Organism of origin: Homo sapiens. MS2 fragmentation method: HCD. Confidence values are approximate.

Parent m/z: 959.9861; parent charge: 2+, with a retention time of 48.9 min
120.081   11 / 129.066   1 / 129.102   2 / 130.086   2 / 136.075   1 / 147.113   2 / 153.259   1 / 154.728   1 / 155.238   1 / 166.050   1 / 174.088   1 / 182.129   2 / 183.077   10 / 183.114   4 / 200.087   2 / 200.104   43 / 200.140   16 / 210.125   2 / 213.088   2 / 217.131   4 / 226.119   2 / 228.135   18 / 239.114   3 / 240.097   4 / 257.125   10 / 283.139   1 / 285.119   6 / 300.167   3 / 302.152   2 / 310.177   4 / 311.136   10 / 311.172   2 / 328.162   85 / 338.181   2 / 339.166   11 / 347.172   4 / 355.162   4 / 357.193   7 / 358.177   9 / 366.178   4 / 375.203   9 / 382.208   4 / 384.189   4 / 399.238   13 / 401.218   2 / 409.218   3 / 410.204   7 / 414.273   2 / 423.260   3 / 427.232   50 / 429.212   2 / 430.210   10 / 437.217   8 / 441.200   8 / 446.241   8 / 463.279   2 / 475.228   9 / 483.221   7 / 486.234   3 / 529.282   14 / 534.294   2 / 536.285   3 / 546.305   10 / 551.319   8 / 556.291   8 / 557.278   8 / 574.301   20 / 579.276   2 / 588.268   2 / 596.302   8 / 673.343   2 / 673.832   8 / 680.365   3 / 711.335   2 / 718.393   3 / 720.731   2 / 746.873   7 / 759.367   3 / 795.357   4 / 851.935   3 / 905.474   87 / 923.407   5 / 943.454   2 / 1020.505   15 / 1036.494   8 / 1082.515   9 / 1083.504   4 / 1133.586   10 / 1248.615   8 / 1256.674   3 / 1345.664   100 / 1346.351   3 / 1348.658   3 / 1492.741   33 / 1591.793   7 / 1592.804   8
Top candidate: AQQVFPDLDPQEQLYK
Match probability: 0.99
Other candidates: nothing close
Modified residues: none; Intensity explained: 76%; Cleavages seen: 13 of 15; Species: Homo sapiens; Measured neutral mass: 1917.958 Da; Order not fixed by the main ion series: A1-Q2, P10-Q11
Assigned peaks: 120.081 [immonium F]; 129.102 [y1-H2O+]; 130.086 [y1-NH3+]; 136.075 [immonium Y]; 147.113 [y1+]; 183.077 [b2-NH3+]; 200.104 [b2+]; 200.140 [internal-QV-CO]; 213.088 [internal-PD]; 226.119 [internal-PQ]; 228.135 [internal-QV]; 257.125 [internal-QQ]; 300.167 [a3+]; 310.177 [y2+]; 311.136 [b3-NH3+]; 328.162 [b3+]; 355.162 [internal-PQE]; 375.203 [internal-QVF]; 399.238 [a4+]; 409.218 [b4-H2O+]; 410.204 [b4-NH3+]; 423.260 [y3+]; 427.232 [b4+]; 441.200 [internal-PDLD]; 483.221 [internal-PQEQ]; 534.294 [y4-NH3+]; 546.305 [a5+]; 551.319 [y4+]; 556.291 [b5-H2O+]; 557.278 [b5-NH3+]; 574.301 [b5+]; 596.302 [internal-PQEQL]; 673.343 [y11++]; 680.365 [y5+]; 746.873 [y12++]; 759.367 [internal-PQEQLY]; 905.474 [y7+]; 1020.505 [y8+]; 1133.586 [y9+]; 1248.615 [y10+]; 1345.664 [y11+]; 1492.741 [y12+]; 1591.793 [y13+]; 1592.804 [y13+ iso1]